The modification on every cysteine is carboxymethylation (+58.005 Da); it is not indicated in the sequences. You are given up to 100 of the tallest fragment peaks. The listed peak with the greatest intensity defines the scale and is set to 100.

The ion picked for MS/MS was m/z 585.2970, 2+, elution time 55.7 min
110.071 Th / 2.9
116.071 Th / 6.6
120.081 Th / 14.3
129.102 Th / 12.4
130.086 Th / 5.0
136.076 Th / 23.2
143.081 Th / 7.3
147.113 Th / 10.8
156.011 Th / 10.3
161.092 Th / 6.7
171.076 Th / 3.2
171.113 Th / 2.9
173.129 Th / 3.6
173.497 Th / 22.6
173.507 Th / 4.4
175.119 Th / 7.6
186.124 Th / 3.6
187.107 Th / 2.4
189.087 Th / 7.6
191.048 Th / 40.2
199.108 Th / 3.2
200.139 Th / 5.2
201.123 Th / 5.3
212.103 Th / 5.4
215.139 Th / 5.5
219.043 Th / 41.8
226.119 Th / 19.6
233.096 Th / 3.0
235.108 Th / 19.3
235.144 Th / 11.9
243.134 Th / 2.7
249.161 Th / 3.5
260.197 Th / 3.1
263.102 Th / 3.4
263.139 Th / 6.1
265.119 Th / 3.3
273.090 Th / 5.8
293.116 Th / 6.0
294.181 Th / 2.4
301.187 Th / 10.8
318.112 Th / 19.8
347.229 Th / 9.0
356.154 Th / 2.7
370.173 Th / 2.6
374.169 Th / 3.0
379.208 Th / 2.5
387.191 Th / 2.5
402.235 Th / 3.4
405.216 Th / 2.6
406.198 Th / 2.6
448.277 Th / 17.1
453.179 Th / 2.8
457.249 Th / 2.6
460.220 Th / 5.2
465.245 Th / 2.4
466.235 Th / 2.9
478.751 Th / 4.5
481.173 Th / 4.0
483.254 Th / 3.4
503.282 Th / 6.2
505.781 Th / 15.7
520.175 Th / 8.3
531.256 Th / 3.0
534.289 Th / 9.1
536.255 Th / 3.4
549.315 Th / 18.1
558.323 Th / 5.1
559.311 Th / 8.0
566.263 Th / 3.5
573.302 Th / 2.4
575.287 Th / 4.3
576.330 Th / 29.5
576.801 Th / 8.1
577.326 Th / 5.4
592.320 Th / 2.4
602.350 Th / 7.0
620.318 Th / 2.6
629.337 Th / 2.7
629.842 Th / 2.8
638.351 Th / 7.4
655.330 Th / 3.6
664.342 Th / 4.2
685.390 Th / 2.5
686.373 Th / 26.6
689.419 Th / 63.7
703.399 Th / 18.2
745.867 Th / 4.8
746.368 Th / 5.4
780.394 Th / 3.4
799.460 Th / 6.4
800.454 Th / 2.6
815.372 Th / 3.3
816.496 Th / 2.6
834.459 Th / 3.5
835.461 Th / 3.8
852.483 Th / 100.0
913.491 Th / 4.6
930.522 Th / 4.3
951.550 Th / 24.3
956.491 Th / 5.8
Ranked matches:
1) GCVYLQTSLK, probability 0.99
Mods: only the fixed ones
Monoisotopic mass: 1168.5798 Da
Precursor mass error: -0.3 ppm
Matched intensity: 52%
Bond coverage: 8 of 9
Stretches of unproven order: G1-C2
Ion assignments: y1-H2O at 129.102; y1-NH3 at 130.086; imm. Y at 136.076; y1 at 147.113; int. TS-CO at 161.092; int. TS-H2O at 171.076; int. SL-CO at 173.129; int. TS at 189.087; a2 at 191.048; int. SL at 201.123; b2 at 219.043; int. VY-CO at 235.144; y2 at 260.197; int. VY at 263.139; b3 at 318.112; y3 at 347.229; int. YLQ at 405.216; y4 at 448.277; a4 at 453.179; b4 at 481.173; y5-H2O at 558.323; y5-NH3 at 559.311; y5 at 576.330; y6 at 689.419; y7-NH3 at 835.461; y7 at 852.483; y8 at 951.550
Likely interfering peptide: TGPNLHGLFGR, 2+, precursor 584.81. Ions: y1 at 175.119; b4 at 370.173; y3 at 379.208; b5 at 483.254; y5 at 549.315; b6 at 620.318; y6 at 686.373; y7 at 799.460

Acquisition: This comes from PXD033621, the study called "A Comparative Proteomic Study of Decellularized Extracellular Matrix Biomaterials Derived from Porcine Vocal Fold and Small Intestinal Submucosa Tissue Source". Species: Sus scrofa. Conditions of this sample: material: vocal fold; treatment: native (not decellularized). The proteins were cleaved with trypsin. The mass spectrometer was Orbitrap Fusion.